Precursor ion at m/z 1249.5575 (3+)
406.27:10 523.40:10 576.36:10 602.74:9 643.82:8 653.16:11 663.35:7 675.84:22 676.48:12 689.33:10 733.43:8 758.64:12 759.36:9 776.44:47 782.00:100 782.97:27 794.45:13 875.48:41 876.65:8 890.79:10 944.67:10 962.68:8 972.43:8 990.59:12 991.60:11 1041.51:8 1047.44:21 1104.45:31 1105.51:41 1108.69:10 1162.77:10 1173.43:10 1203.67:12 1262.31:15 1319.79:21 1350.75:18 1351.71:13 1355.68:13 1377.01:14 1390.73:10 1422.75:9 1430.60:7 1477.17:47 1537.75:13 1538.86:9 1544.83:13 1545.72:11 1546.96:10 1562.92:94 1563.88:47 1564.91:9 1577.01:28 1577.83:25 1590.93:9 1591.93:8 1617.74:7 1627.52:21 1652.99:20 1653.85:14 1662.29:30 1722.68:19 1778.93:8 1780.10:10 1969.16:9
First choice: ASAGHAVSIAQDDAGADDWETDPDFVNDVSEKEQR via the M+1 peak
Confidence in the match: less likely, 30%
Not ruled out: ASAGHAVSIAQ[Deamidated]DDAGADDWETDPDFVNDVSEKEQR [less likely, 30%]
Observed mass: 3745.651 Da (M+1 peak)
Peak assignments for the leading candidate: b5-H2O = 406.27 | b7-H2O = 576.36 | b8-H2O = 663.35 | y5 = 689.33 | y12 2+ = 733.43 | y6-NH3 = 759.36 | y6 = 776.44 | y13 2+ = 782.00 | b9 = 794.45 | y7 = 875.48 | y7 M+1 = 876.65 | y8 = 990.59 | y17 2+ = 1047.44 | y9 = 1104.45 | b12 = 1108.69 | y19 2+ = 1162.77 | y10 = 1203.67 | y22 2+ = 1262.31 | y23 2+ = 1319.79 | y11 = 1350.75 | y24 2+ = 1377.01 | b16 = 1422.75 | b17 = 1537.75 | b17 M+1 = 1538.86 | y13-H2O = 1544.83 | y13-H2O M+1 = 1545.72 | y13 = 1562.92 | y13 M+1 = 1563.88 | y28 2+ = 1577.01 | y30-H2O 2+ = 1652.99 | b33 2+ = 1722.68 | y15 = 1778.93 | y15 M+1 = 1780.10

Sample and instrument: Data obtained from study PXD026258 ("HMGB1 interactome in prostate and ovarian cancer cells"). Sampled organism(s): Homo sapiens. Proteins were proteolysed with trypsin. Instrument: LTQ Orbitrap Velos; fragmentation: CID. The fragment scans are low resolution (about ±0.5 m/z).